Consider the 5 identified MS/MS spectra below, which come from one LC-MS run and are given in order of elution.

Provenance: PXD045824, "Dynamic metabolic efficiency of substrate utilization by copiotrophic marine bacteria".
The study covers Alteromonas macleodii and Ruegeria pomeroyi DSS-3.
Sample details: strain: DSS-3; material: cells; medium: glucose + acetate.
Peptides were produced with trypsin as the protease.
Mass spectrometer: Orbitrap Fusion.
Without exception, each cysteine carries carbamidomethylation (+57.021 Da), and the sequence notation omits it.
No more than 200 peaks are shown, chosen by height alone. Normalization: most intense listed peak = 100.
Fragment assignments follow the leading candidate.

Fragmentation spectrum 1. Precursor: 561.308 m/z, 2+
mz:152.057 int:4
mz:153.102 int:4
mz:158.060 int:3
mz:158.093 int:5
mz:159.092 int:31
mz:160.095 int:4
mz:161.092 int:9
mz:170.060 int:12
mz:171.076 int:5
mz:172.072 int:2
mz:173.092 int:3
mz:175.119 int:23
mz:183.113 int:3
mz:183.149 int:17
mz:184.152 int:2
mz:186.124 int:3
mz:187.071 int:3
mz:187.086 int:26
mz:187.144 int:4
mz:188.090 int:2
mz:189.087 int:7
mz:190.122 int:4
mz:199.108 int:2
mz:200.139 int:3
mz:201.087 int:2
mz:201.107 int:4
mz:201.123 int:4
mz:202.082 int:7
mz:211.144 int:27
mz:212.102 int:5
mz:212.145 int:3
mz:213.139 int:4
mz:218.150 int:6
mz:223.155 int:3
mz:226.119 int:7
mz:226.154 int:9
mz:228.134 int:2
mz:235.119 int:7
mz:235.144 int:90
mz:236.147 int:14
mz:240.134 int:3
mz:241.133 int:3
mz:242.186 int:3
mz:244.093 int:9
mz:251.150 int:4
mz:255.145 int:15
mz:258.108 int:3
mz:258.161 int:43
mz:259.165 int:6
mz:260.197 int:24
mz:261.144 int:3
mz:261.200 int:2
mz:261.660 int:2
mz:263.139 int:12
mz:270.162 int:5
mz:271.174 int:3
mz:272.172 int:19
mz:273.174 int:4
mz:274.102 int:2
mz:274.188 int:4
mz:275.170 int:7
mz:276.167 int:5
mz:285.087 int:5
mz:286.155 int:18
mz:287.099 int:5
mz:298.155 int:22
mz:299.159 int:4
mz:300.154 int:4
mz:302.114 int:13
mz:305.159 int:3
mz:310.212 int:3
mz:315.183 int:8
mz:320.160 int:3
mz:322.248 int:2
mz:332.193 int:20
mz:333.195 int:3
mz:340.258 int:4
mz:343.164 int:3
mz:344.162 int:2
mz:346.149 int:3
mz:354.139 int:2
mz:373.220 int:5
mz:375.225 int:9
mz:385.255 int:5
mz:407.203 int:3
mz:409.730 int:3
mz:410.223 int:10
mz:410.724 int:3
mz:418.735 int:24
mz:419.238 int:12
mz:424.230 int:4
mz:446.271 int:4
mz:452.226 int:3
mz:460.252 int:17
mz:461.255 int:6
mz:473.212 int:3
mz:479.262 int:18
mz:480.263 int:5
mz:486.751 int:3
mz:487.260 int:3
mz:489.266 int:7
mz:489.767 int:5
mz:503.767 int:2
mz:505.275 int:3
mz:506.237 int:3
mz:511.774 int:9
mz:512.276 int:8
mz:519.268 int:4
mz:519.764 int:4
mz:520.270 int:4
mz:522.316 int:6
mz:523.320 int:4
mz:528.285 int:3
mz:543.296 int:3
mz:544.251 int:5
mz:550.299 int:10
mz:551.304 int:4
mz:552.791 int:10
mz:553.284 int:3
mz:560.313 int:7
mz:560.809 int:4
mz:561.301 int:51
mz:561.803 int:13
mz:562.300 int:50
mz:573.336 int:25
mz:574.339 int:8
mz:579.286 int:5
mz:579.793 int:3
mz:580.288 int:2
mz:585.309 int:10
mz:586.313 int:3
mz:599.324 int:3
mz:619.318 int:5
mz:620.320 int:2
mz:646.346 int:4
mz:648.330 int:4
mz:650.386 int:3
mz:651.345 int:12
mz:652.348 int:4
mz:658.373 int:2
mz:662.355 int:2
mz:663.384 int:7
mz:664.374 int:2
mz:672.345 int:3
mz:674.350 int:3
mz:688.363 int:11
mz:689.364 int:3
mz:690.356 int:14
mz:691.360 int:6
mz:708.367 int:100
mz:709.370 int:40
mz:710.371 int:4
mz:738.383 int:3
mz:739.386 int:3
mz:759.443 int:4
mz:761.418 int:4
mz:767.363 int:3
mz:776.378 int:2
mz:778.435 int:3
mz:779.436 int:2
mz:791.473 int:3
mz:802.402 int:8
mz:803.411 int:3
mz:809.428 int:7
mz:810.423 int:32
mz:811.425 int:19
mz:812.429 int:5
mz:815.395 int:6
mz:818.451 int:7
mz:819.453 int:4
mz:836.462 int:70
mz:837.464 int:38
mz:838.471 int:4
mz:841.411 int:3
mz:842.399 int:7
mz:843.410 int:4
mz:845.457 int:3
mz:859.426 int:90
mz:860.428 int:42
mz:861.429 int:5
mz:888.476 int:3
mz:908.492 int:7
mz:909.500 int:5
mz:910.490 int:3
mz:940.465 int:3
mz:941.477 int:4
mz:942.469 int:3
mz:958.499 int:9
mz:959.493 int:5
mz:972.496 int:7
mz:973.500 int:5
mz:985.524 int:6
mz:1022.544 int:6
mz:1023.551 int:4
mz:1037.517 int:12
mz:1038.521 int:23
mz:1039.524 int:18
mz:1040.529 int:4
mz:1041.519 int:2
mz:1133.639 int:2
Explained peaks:
y2: 218.150
y3: 275.170
y4: 332.193
y5: 479.262
y5++: 240.134
y6: 550.299
y7: 651.345
y8: 708.367
y9: 836.462
y9++: 418.735
y10: 1022.544
y10++: 511.774
b2: 286.155
b8++: 424.230
y2-H2O: 200.139
y2-NH3: 201.123
y8-H2O: 690.356
y9-H2O: 818.451
y9-H2O++: 409.730
y9-NH3++: 410.223
a2: 258.161
precursor-NH3++: 552.791
int TAF: 320.160
Imm-W: 159.092
Imm-W iso1: 160.095
a2 iso1: 259.165
y4 iso1: 333.195
y9-NH3++ iso1: 410.724
y9++ iso1: 419.238
y5 iso1: 480.263
y10++ iso1: 512.276
y6 iso1: 551.304
y7 iso1: 652.348
y8-H2O iso1: 691.360
y8 iso1: 709.370
y8 iso2: 710.371
y9-H2O iso1: 819.453
y9 iso1: 837.464
y9 iso2: 838.471
y10 iso1: 1023.551
Best hit: VWKGTAFGGAK, probability 0.99
Intensity explained: 32%
Likely also present: GGEVQFKVEK/2 at m/z 560.81, with b3 244.093, b4 343.164, y3 375.225, y5 650.386, b8 845.457

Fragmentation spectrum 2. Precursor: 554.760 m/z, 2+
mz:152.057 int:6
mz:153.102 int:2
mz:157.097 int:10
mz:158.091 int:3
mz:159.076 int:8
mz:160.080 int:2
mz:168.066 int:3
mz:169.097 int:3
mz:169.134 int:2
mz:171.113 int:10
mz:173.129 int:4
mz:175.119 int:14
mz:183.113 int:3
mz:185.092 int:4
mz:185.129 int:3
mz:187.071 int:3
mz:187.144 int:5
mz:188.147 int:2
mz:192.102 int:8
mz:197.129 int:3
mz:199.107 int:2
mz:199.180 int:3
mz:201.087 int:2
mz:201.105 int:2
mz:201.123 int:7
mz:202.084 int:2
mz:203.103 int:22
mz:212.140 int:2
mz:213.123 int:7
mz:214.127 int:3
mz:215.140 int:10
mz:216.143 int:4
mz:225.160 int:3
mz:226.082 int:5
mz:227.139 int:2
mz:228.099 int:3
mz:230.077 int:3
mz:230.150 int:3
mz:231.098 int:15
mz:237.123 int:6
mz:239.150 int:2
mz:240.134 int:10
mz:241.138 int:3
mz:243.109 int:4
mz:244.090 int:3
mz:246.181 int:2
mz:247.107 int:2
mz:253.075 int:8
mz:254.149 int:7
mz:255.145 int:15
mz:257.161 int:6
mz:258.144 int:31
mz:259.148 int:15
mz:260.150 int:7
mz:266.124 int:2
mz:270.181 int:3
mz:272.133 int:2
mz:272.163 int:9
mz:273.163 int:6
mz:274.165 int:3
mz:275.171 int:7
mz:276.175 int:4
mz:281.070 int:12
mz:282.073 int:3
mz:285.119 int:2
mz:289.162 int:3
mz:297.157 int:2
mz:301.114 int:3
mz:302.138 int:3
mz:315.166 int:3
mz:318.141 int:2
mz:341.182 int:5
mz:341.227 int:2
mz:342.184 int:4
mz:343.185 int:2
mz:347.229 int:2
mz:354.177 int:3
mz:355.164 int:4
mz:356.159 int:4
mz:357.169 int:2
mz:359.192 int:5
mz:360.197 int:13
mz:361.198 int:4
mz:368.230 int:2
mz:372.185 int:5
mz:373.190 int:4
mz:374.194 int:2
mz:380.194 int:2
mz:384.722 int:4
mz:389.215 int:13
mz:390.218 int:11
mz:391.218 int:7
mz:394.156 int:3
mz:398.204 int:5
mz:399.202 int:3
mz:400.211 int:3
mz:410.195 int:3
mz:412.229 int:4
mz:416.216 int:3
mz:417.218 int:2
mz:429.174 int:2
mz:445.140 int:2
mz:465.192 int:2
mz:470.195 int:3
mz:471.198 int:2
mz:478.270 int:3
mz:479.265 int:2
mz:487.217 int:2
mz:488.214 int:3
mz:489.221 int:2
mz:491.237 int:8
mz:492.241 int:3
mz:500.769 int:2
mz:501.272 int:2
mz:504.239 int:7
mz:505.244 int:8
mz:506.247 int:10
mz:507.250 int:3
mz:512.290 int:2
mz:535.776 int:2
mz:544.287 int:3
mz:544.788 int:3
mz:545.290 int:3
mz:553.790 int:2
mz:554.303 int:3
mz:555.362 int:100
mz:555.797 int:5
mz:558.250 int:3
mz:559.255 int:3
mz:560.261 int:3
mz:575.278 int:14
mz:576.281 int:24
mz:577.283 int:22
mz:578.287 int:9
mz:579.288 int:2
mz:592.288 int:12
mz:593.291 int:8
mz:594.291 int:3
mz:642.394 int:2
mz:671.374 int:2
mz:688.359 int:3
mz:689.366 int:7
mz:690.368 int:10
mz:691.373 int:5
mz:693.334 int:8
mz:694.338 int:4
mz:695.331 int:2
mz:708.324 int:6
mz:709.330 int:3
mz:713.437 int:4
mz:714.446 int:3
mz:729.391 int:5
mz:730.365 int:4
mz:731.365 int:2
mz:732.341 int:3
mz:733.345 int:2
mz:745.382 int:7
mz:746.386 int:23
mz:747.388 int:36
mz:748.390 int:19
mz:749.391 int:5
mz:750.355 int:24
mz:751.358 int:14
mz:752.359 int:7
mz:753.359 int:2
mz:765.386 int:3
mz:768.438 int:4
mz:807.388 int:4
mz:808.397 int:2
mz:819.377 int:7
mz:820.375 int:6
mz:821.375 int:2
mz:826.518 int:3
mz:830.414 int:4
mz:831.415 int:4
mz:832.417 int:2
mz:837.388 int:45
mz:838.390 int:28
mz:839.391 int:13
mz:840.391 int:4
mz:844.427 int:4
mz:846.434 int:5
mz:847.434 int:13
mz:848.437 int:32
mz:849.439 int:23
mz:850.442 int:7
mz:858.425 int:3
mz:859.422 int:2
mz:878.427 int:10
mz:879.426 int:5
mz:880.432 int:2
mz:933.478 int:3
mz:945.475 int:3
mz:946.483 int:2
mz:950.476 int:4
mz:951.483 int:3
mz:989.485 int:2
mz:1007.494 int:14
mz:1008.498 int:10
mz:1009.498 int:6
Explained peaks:
y2: 246.181
y3: 347.229
y4: 478.270
y6: 708.324
y7: 807.388
y8: 878.427
y9++: 504.239
b2: 231.098
b3: 302.138
a2: 203.103
y6 iso1: 709.330
y7 iso1: 808.397
y8 iso1: 879.426
y8 iso2: 880.432
Best hit: TEAVDDMTVK, probability 0.90
Intensity explained: 7% | Protein: Peptide/opine/nickel uptake family ABC transporter, periplasmic substrate-binding protein (SPO2554, Q5LQD6)

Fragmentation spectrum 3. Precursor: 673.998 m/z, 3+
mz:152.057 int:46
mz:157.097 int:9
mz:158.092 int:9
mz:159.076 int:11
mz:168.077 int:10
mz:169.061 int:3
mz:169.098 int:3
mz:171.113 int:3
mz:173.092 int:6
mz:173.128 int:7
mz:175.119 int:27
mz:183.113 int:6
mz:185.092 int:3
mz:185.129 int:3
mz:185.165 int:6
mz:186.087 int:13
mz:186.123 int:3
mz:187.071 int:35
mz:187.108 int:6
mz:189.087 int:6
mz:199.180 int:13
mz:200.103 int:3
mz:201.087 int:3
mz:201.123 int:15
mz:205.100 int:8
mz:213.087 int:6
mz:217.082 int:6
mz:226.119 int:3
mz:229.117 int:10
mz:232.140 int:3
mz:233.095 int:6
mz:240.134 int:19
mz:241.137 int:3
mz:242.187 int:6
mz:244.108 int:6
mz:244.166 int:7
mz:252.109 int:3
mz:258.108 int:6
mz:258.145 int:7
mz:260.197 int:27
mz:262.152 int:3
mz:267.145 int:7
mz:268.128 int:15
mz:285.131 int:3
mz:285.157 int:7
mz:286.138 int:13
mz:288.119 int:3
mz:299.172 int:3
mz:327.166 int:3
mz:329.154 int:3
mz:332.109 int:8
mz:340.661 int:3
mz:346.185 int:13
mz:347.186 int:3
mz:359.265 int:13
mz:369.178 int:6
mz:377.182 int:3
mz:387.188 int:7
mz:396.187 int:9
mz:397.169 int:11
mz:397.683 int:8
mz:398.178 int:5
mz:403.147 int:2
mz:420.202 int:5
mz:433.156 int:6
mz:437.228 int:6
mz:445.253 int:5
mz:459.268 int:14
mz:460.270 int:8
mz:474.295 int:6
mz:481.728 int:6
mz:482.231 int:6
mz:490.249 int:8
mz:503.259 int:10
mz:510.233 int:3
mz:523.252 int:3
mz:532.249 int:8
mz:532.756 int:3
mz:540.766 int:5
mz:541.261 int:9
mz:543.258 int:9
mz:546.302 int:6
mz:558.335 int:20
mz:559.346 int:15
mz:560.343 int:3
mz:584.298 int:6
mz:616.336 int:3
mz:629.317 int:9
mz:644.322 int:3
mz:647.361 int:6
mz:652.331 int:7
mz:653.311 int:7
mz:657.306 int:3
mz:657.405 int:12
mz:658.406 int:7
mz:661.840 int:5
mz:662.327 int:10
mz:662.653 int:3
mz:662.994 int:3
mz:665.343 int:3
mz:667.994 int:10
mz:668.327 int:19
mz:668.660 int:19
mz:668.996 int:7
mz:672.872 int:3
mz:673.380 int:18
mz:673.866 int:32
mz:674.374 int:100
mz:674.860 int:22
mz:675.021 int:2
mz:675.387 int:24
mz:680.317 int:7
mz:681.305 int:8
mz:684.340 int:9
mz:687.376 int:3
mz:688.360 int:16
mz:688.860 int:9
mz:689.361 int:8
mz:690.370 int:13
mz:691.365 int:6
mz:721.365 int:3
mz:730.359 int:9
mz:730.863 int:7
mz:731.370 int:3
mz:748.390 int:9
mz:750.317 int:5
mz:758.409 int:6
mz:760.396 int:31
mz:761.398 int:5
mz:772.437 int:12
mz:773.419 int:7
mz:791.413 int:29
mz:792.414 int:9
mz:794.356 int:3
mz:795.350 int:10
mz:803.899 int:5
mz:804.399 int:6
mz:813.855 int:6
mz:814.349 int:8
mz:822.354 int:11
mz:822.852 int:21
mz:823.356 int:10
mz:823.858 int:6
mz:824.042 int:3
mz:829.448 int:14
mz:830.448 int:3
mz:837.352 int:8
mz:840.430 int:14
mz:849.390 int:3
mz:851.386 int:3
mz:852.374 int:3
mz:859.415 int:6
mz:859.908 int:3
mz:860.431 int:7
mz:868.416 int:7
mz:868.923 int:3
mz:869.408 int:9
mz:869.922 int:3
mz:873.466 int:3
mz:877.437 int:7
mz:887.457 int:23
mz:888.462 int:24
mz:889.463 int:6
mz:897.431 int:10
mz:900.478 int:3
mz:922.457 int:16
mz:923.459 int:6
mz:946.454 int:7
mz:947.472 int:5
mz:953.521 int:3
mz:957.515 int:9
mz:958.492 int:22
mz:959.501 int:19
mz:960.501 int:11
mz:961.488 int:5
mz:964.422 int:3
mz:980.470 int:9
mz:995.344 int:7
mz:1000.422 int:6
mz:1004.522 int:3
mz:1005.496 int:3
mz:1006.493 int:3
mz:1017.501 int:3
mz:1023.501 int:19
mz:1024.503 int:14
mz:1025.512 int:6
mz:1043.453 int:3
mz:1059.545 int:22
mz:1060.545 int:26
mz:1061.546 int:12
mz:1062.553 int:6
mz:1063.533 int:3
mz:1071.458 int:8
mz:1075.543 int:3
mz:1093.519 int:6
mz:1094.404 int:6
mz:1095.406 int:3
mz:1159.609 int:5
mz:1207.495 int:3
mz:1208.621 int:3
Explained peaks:
y2: 260.197
y3: 359.265
y4: 474.295
y6: 690.370
y7: 791.413
y8: 922.457
y9: 1023.501
y11: 1208.621
y12++: 661.840
y13++: 730.359
y14++: 803.899
y15++: 868.416
y17++: 946.454
b2: 186.087
b3: 285.157
y2-H2O: 242.187
y7-H2O: 773.419
y9-H2O: 1005.496
y9-H2O++: 503.259
y12-NH3++: 653.311
y13-H2O++: 721.365
y15-H2O++: 859.415
b2-H2O: 168.077
b2-NH3: 169.061
b3-H2O: 267.145
b3-NH3: 268.128
b4-H2O: 396.187
b4-NH3: 397.169
b5-H2O: 543.258
b6-H2O: 680.317
b6-NH3: 681.305
b6-H2O++: 340.661
b7-H2O: 794.356
b7-NH3: 795.350
b7-H2O++: 397.683
b7-NH3++: 398.178
b8-H2O: 851.386
b8-NH3: 852.374
b9-NH3: 980.470
b9-H2O++: 490.249
b10-H2O++: 540.766
b10-NH3++: 541.261
b12-NH3++: 657.306
b15-H2O++: 822.354
b15-NH3++: 822.852
a2: 158.092
precursor-H2O+++: 667.994
precursor-NH3+++: 668.327
int SED: 332.109
int TSED: 433.156
int HNGK: 437.228
precursor-NH3+++ iso1: 668.660
precursor-NH3+++ iso2: 668.996
y13++ iso1: 730.863
y13++ iso2: 731.370
y7 iso1: 792.414
y14++ iso1: 804.399
b15-NH3++ iso1: 823.356
b15-NH3++ iso2: 823.858
y15++ iso1: 868.923
y8 iso1: 923.459
y9-H2O iso1: 1006.493
y9 iso1: 1024.503
y9 iso2: 1025.512
Best hit: QGVEFHNGKTMTSEDVLK, probability 0.99
Intensity explained: 31% | Protein: Peptide/nickel/opine uptake family ABC transporter, periplasmic substrate-binding protein (SPO2995, Q5LP55)
Likely also present: GEVTADDVVINGR/2 at m/z 672.84, with y1 175.119, b2 187.071, y2 232.140, b3 286.138, y3 346.185, b4 387.188, y4 459.268, y5 558.335, y6 657.405, y8 887.457, y9 958.492, y10 1059.545

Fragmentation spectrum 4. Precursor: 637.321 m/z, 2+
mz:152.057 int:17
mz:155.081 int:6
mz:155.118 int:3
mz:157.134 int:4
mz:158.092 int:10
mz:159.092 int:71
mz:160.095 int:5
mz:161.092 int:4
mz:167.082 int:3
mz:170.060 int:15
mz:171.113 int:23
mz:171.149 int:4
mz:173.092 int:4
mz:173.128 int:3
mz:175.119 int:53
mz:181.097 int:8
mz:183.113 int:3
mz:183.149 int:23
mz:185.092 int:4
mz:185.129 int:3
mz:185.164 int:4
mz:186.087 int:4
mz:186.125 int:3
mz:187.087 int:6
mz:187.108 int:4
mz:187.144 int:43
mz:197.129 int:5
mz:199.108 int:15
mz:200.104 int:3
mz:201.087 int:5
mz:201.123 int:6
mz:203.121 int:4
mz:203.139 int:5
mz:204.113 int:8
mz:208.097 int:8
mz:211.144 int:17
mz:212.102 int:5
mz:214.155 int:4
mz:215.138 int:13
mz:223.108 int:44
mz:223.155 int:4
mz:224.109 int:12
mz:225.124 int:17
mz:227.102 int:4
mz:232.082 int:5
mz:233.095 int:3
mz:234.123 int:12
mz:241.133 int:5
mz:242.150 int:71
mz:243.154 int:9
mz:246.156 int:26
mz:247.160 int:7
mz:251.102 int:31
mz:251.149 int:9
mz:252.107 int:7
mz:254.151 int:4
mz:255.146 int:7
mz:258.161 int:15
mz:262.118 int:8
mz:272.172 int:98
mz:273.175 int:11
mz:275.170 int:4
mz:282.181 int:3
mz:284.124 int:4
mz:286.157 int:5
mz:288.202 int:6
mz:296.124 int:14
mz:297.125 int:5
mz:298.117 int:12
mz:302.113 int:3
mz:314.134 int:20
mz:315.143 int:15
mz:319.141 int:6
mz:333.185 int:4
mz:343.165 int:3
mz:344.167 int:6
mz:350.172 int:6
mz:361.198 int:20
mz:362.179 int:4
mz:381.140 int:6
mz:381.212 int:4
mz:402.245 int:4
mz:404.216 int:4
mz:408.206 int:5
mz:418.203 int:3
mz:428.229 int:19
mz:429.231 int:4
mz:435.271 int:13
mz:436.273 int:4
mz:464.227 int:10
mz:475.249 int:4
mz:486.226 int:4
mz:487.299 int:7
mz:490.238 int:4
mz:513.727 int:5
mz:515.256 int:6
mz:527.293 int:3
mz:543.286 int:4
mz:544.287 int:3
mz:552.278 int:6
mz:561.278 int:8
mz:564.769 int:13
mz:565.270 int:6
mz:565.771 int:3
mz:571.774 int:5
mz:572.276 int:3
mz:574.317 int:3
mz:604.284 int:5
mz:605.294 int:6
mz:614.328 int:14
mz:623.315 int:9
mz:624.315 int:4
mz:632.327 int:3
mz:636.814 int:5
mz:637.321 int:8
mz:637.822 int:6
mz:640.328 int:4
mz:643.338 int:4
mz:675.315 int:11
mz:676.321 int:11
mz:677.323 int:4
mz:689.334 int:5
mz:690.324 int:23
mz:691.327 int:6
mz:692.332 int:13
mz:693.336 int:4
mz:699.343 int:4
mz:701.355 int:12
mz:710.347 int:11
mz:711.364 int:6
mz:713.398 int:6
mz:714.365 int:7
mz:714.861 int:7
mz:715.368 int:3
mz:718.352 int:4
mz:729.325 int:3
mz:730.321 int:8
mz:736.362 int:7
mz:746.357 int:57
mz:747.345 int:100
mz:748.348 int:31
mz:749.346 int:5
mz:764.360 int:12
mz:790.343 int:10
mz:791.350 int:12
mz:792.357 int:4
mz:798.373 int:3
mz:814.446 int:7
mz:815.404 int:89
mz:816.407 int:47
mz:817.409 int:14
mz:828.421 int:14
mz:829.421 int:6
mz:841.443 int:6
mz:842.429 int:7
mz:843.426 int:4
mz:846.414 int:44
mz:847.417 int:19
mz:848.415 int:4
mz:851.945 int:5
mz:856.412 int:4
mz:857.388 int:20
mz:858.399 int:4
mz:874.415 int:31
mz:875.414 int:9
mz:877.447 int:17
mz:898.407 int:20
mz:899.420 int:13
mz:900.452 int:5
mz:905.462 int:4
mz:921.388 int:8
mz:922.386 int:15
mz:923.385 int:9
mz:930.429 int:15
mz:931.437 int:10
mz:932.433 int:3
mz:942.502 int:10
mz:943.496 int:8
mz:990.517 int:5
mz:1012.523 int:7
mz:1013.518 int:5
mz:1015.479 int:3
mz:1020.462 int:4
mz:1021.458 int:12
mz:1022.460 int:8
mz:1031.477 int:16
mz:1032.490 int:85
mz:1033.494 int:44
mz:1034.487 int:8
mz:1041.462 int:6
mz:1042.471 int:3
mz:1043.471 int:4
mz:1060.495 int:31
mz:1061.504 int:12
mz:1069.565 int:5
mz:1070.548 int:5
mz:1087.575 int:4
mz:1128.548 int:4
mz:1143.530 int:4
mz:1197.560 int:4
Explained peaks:
y1: 175.119
y2: 246.156
y3: 333.185
y4: 464.227
y6: 690.324
y7: 747.345
y8: 846.414
y9: 1032.490
b2: 242.150
b3: 428.229
b4: 527.293
y1-NH3: 158.092
y7-NH3: 730.321
y10-NH3: 1143.530
y10-H2O++: 571.774
b2-NH3: 225.124
a2: 214.155
precursor++: 637.321
int VGP: 254.151
int GPE: 284.124
Imm-W: 159.092
Imm-W iso1: 160.095
b2 iso1: 243.154
y2 iso1: 247.160
b3 iso1: 429.231
y10-H2O++ iso1: 572.276
precursor++ iso1: 637.822
y6 iso1: 691.327
y7 iso1: 748.348
y7 iso2: 749.346
y8 iso1: 847.417
y8 iso2: 848.415
y9 iso1: 1033.494
Best hit: LQWVGPEMSAR, probability 0.99
Intensity explained: 31% | Protein: Mycothiol-dependent maleylpyruvate isomerase metal-binding domain-containing protein (SPO0581, Q5LVW4)
Likely also present: HLETAASMGLADVVQDPR/3 at m/z 637.32, with b2 251.149, y2 272.172, y4 515.256, b5 552.278, y5 614.328, b6 623.315, b7 710.347, y6 713.398, y7 828.421, b9 898.407, y10 1069.565, b12 1197.560

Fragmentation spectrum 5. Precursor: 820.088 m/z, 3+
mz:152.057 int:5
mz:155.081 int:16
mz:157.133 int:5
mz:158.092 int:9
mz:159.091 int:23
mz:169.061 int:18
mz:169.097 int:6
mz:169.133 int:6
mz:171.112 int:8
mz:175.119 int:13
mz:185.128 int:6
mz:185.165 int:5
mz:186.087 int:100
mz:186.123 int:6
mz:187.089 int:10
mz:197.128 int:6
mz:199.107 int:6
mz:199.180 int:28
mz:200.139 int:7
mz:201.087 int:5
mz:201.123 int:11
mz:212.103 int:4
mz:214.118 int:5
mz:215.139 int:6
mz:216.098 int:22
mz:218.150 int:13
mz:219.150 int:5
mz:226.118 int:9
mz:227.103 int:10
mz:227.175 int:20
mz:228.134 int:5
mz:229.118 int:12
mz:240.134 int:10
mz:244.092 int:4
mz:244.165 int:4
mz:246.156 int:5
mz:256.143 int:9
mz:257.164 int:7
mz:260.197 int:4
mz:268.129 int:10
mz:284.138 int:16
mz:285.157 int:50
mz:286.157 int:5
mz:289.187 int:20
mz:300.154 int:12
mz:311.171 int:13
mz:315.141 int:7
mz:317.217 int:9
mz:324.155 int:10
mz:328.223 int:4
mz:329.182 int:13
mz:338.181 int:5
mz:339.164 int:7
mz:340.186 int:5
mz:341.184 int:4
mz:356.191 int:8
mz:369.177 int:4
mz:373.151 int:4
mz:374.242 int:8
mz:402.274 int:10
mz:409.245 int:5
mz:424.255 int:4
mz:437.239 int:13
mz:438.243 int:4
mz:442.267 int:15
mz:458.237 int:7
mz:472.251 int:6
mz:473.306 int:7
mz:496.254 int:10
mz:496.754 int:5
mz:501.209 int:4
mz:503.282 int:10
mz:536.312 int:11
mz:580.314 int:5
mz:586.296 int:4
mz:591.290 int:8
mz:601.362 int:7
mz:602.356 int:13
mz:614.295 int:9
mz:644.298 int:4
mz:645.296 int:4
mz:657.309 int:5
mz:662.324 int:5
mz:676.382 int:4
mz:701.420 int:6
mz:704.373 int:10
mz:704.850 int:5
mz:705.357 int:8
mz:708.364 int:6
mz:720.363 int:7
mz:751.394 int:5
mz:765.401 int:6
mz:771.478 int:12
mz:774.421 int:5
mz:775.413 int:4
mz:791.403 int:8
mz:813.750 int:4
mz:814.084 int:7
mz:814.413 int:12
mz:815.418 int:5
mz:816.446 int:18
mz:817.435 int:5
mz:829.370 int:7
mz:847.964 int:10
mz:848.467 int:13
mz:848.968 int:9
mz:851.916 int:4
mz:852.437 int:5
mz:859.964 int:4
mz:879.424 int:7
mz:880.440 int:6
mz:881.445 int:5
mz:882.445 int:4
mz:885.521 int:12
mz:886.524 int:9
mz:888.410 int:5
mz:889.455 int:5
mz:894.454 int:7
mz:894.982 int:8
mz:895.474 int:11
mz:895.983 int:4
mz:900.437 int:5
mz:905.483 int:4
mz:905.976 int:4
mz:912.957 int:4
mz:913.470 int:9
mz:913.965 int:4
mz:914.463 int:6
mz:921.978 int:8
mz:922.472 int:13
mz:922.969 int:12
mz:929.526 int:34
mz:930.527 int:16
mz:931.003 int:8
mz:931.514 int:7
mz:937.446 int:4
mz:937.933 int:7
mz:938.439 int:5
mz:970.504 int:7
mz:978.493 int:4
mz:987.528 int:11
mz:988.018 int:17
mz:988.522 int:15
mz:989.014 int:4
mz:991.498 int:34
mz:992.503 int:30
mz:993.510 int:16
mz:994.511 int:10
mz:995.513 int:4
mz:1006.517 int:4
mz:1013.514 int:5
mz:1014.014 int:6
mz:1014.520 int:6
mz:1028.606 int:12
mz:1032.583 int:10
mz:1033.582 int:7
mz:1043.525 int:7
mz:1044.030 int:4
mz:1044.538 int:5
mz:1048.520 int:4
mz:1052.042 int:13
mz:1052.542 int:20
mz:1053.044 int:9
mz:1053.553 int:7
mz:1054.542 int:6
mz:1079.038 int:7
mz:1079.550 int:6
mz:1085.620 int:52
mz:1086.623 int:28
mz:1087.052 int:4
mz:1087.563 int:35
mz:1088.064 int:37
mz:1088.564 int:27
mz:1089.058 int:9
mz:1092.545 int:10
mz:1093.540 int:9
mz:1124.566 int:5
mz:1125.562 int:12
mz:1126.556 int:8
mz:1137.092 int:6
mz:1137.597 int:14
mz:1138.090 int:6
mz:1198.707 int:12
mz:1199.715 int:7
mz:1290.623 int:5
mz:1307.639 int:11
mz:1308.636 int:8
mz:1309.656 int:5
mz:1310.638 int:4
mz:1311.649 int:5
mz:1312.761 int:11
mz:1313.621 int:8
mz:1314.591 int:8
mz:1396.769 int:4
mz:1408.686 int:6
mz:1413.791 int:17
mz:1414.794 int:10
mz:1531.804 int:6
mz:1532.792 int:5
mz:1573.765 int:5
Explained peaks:
y2: 218.150
y3: 289.187
y4: 402.274
y5: 473.306
y6: 601.362
y8: 771.478
y9: 885.521
y10: 1032.583
y17++: 894.982
y19++: 987.528
y20++: 1052.042
y21++: 1087.563
y22++: 1137.092
b2: 186.087
b3: 285.157
b4: 356.191
b13: 1313.621
b13++: 657.309
b15: 1573.765
y2-H2O: 200.139
y2-NH3: 201.123
y18-NH3++: 921.978
y20-NH3++: 1043.525
y21-NH3++: 1079.038
b2-NH3: 169.061
b3-NH3: 268.129
b4-H2O: 338.181
b4-NH3: 339.164
b14-H2O: 1408.686
b14-H2O++: 704.850
a2: 158.092
a3: 257.164
precursor-NH3+++: 814.413
b2 iso1: 187.089
b3 iso1: 286.157
b14-H2O++ iso1: 705.357
y9 iso1: 886.524
y18-NH3++ iso1: 922.472
y18-NH3++ iso2: 922.969
y10 iso1: 1033.582
y20-NH3++ iso1: 1044.030
y20-NH3++ iso2: 1044.538
y20++ iso1: 1052.542
y20++ iso2: 1053.044
y20++ iso3: 1053.553
y21-NH3++ iso1: 1079.550
y21++ iso1: 1088.064
y21++ iso2: 1088.564
y21++ iso3: 1089.058
y22++ iso1: 1137.597
y22++ iso2: 1138.090
Best hit: ANVAENAATRGEELFNGLQALAAK, probability 0.90
Intensity explained: 34% | Protein: Aminotransferase, class III (SPOA0352, Q5LKM9)
Likely also present: IDAWQPPEIVSQTPWQEIYR/3 at m/z 819.41, with y1 175.119, b2 229.118, b3 300.154, b5 614.295, y5 708.364, b8 937.446, y7 991.498, y8 1092.545, y10 1307.639